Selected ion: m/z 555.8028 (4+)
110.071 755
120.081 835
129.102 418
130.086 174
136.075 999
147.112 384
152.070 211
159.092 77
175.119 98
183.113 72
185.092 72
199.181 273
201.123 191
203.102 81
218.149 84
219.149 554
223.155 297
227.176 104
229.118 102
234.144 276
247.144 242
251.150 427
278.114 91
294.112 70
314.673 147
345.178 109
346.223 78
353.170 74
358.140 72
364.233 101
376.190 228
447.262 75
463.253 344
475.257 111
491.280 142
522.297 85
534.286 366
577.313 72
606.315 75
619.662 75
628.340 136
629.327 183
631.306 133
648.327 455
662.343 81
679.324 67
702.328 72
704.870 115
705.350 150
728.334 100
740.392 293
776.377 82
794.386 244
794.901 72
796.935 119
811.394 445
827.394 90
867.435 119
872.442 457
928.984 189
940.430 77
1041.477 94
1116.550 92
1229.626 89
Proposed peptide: HLIIGVSSDRGLCGAIHSSVAK - 99%
Modified residues: none; Formula: C95H162N30O29S; Calculated mass: 2219.1845 Da; Explained intensity: 42%; Backbone bonds with an ion: 11 of 21
Fragment ions: {"imm. H": 110.07, "y18^2+": 872.44, "b2": 251.15, "y1-H2O": 129.10, "y1": 147.11, "y11-H2O^2+": 534.29, "a2": 223.16, "b15^2+": 740.39, "y16^2+": 794.39, "y2-NH3": 201.12, "y19^2+": 928.98, "y1-NH3": 130.09, "y6^2+": 314.67, "y5": 491.28, "y6": 628.34, "b16^2+": 796.94, "b14^2+": 704.87, "int SSVA": 345.18, "b3": 364.23, "y2": 218.15, "b3-H2O": 346.22, "b18^3+": 606.32, "y19^3+": 619.66, "b17^3+": 577.31}

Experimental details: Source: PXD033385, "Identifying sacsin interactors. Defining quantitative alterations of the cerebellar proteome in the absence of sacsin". The study's record names Homo sapiens and Mus musculus. The study asks what sacsin, the protein lost in the neurodegenerative ataxia ARSACS, does in neurons. Endogenous sacsin was immunoprecipitated from SH-SY5Y cells differentiated into neurons, with SACS knockout cells as the negative control, to find its interactors. Label-free proteomics compared cerebella of 5-month-old Sacs knockout and wild-type mice (3 each, each injected twice). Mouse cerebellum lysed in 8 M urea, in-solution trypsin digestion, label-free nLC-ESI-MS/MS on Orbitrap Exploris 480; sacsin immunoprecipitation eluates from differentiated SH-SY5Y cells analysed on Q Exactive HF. Sample details: strain: C57BL/6; material: cerebellum; genotype: Sacs knockout; extract: whole tissue lysate (8 M urea); method: Orbitrap Exploris 480. Proteins were subjected to digestion with trypsin. Fragmentation by HCD.